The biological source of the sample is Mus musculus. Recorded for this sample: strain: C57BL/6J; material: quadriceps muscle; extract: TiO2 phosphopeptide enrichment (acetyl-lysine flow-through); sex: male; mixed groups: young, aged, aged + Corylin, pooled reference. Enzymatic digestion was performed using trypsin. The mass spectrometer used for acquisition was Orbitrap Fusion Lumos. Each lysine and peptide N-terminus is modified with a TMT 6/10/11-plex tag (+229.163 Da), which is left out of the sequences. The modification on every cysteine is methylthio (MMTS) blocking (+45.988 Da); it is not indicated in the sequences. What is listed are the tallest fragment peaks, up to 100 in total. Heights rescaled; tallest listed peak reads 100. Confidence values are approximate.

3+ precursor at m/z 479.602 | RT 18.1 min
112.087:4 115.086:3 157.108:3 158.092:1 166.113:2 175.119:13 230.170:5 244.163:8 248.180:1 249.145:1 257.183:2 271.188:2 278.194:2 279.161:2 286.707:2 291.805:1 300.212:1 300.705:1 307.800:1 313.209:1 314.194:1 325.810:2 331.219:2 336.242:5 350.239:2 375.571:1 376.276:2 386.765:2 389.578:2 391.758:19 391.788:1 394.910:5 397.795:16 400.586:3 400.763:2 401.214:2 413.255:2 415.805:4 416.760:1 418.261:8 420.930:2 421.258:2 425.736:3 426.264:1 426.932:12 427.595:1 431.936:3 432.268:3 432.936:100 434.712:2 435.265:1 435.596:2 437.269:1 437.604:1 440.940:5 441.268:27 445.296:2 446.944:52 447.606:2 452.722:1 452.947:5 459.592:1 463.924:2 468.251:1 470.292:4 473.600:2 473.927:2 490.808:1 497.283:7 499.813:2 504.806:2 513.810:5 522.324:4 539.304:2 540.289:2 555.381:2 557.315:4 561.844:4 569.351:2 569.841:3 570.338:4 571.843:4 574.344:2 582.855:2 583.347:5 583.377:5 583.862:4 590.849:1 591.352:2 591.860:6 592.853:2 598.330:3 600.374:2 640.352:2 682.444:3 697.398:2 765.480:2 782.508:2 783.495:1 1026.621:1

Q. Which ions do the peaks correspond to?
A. 175.119 y1 +R, 166.113 y2^2 +R, 557.315 y4 +PE, 279.161 y4^2, 331.219 b1 +T, 244.163 b2^2 +R, 300.705 b3^2 +I, 350.239 b4^2 +V, 157.108 y1-18, 158.092 y1-17, 313.209 y2-18, 314.194 y2-17, 539.304 y4-18, 540.289 y4-17, 640.352 y5-98, 470.292 b2-17, 583.377 b3-17, 682.444 b4-17, 782.508 b5-98, 391.758 b5-98^2, 504.806 b7-98^2, 582.855 b8-98^2, 446.944 precursor-98^3, 473.600 precursor-18^3, 473.927 precursor-17^3, 112.087 immonium R-17, 230.170 tag ion

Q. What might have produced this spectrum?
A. TRIVT(ph)PERR
Match confidence: almost certain, 99%

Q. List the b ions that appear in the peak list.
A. b1, b2, b3 and b4.

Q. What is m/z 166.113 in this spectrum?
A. The ion at m/z 166.113 is y2^2, corresponding to the last 2 residues (RR), charge 2+.

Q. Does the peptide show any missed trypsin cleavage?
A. Missed cleavage count: 2; located after R2 and R8.

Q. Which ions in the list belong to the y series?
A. y1, y2 and y4.